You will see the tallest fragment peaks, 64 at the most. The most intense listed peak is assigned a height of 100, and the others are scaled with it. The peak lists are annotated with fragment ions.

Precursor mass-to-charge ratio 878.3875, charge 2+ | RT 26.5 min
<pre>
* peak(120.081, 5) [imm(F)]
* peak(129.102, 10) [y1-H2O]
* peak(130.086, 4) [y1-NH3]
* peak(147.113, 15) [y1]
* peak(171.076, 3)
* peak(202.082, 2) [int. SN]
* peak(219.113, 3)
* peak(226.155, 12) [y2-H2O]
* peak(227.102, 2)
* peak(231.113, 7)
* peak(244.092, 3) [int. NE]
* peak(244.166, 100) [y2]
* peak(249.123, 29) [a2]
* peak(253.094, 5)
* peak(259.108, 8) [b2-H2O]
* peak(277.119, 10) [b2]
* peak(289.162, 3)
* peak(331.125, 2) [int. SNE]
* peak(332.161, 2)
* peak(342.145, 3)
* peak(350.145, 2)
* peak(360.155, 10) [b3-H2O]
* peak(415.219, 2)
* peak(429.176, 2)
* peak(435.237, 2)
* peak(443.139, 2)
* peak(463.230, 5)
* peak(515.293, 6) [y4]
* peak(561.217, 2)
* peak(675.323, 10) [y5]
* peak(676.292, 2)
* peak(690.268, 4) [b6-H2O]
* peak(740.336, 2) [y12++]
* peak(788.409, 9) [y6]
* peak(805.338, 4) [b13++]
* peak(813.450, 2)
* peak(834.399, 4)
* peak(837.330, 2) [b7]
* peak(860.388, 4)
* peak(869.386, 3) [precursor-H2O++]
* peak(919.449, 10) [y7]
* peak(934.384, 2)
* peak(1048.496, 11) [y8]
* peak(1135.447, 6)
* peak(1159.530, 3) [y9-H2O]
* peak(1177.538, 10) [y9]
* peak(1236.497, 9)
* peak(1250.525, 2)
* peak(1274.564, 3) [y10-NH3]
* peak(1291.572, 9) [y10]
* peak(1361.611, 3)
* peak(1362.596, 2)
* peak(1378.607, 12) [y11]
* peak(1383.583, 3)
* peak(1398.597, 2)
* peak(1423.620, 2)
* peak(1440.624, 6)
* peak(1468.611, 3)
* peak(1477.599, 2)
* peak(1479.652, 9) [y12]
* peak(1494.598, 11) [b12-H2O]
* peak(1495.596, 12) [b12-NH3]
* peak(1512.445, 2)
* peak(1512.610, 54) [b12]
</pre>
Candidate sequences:
  EFTSNEEMLC(+57.02)RDPK [confident]
Mass error: +0.0 ppm | Intensity explained: 79% | Backbone bonds with an ion: 11 of 13 | Measured neutral mass: 1754.760 Da | Order taken from the database: E1-F2, R11-D12

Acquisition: The sample was prepared from Homo sapiens. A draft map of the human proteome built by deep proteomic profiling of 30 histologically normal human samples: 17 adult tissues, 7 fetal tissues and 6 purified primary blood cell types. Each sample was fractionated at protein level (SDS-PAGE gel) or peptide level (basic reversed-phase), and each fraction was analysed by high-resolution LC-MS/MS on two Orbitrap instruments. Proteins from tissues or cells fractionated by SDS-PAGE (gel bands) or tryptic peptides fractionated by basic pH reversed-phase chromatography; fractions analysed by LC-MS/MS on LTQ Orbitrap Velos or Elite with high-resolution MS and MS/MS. Sample details: clinical group: histologically normal; time: adult; material: monocytes; extract: basic reversed-phase peptide fractionation; method: basic reversed-phase fractionation, LTQ Orbitrap Elite; fraction: 15. The method of fragmentation was HCD.